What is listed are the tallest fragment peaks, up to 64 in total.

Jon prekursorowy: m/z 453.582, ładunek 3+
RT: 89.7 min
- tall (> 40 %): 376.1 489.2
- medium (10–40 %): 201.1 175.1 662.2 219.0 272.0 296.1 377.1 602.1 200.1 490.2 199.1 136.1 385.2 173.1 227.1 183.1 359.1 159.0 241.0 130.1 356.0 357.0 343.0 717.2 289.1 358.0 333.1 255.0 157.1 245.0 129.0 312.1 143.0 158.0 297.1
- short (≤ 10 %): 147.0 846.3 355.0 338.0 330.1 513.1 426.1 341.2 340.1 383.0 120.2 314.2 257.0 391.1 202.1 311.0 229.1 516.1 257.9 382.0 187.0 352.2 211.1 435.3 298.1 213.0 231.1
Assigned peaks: y_1 +R 175.1; y_2 +N 289.1; y_3 +S 376.1; y_4 +I 489.2; y_5 +L 602.1; y_7 +ED 846.3; b_2 +LS 201.1; b_3 +L 314.2; b_4 +A 385.2; y_1-H2O 157.1; y_2-NH3 272.0; b_3-H2O 296.1; a_2 173.1; y_3-NH3 or y_6²⁺ 359.1; y_3 13C 377.1; y_4 13C 490.2
Proposed sequence: LSLAQEDLISNR
ID confidence: 0.99
Chemical formula: C57H99N17O21
Monoisotopic mass: 1357.7201 Da
Intensity explained: 44%
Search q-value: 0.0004
Protein: Early endosome antigen 1 (EEA1, Q15075)
Residues: 1056-1067
Taxon: Homo sapiens
Precursor neutral mass: 1357.724 Da
Order not fixed by the main ion series: L1-S2, E6-D7

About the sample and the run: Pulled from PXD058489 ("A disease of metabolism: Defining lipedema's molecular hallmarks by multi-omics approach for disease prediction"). Sampled organism(s): Homo sapiens. Conditions of this sample: run type: fraction series; material: subcutaneous adipose tissue; fraction: gel slice 1. Proteolysis: trypsin. Measurements were performed with Orbitrap Fusion Lumos as the instrument. Expect fragment mass errors of up to 0.5 m/z.